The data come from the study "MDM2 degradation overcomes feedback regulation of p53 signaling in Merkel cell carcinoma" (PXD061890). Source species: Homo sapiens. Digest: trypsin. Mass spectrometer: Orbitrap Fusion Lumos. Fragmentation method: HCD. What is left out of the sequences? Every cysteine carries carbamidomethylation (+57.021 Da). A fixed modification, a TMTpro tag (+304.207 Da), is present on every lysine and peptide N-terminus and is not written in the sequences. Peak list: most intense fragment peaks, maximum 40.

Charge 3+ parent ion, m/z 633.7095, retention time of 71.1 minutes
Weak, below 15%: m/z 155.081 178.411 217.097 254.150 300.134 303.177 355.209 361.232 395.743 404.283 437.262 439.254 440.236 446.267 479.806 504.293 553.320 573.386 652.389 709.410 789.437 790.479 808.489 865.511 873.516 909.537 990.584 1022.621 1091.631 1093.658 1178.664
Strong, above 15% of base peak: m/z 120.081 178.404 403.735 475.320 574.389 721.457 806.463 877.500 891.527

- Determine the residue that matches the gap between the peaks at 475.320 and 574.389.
  The separation is 99.069, consistent with valine (V) at residue mass 99.068.

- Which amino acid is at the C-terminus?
  R, that is, arginine.

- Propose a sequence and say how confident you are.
  #1 VAVFSTLAPGVLHGAR, very high, 99%

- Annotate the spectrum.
  * 120.081 = immonium F
* 155.081 = PG internal
* 254.150 = PGV internal
* 303.177 = y3
* 355.209 = y7²⁺
* 403.735 = y8²⁺
* 404.283 = b1
* 439.254 = y9²⁺
* 440.236 = y4
* 475.320 = b2
* 504.293 = PGVLH internal
* 553.320 = y5
* 574.389 = b3
* 652.389 = y6
* 709.410 = y7
* 721.457 = b4
* 789.437 = y8-NH3
* 790.479 = b5-H2O
* 806.463 = y8
* 808.489 = b5
* 877.500 = y9
* 891.527 = b6-H2O
* 909.537 = b6
* 990.584 = y10
* 1022.621 = b7
* 1091.631 = y11
* 1093.658 = b8
* 1178.664 = y12

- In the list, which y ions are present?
  y3, y4, y5, y6, y7, y8, y9, y10, y11 and y12.

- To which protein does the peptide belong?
  Integrator complex assembly factor WDR73 (WDR73, Q6P4I2), residues 139 to 154.

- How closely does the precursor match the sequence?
  Theoretical m/z 633.7094; mass error +0.2 ppm.

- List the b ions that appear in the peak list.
  b1, b2, b3, b4, b5, b6, b7 and b8.